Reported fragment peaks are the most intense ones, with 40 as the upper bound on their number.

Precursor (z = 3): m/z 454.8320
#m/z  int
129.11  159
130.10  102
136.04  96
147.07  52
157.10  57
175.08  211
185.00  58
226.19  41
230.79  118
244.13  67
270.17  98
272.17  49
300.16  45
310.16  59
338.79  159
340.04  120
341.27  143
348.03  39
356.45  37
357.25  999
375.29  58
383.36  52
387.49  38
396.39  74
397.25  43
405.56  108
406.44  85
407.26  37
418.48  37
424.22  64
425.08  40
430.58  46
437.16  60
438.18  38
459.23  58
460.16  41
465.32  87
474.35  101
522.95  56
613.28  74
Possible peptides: no confident match
Neutral mass: 1361.474 Da

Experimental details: The analysed material came from Mus musculus. Spectrometer: Orbitrap Fusion Lumos. Fragment masses are of low resolution, good to about 0.5 m/z.